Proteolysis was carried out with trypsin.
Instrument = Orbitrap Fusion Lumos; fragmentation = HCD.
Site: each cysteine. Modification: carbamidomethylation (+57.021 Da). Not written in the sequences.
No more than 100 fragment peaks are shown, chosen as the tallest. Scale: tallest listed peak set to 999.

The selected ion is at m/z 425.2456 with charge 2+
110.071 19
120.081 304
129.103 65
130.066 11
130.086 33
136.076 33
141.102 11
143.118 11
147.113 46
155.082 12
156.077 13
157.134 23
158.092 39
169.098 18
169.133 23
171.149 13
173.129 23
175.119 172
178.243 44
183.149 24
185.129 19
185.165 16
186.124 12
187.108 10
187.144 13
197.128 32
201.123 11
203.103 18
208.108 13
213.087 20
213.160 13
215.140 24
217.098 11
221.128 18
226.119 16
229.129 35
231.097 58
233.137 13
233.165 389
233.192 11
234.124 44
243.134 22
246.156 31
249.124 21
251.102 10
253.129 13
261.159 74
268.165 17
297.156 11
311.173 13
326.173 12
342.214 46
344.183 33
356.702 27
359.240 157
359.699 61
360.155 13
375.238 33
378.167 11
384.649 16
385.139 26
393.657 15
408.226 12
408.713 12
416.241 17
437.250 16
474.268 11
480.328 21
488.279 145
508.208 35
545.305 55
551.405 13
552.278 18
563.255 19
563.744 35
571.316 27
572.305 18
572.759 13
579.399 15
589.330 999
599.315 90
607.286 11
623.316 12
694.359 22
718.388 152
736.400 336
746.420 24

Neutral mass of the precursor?
848.477 Da, i.e. (m/z − 1.00728) × 2.

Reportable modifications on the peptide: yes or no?
No.

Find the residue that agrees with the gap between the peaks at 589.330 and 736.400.
The residue matching the gap of 147.070 is phenylalanine (F), residue mass 147.068.

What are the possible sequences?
{"LFTELAR": "near certain, 99%"}

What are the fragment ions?
120.08 (Imm-F), 157.13 (internal LA-CO), 158.09 (y1-NH3), 175.12 (y1), 185.13 (internal LA), 203.10 (internal TE-CO), 213.09 (internal TE-H2O), 215.14 (internal EL-CO), 221.13 (internal FT-CO), 229.13 (y2-NH3), 231.10 (internal TE), 233.17 (a2), 243.13 (internal EL), 246.16 (y2), 249.12 (internal FT), 261.16 (b2), 326.17 (internal TEL-H2O), 342.21 (y3-NH3), 344.18 (internal TEL), 359.24 (y3), 359.70 (y6-H2O++), 360.16 (internal FTE-H2O), 378.17 (internal FTE), 416.24 (precursor-H2O++), 488.28 (y4), 571.32 (y5-H2O), 572.31 (y5-NH3), 589.33 (y5), 718.39 (y6-H2O), 736.40 (y6)

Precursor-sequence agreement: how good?
Compared with the calculated m/z (425.2451), the error amounts to +1.2 ppm.

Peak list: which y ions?
y1, y2, y3, y4, y5 and y6.

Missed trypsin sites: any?
There are none.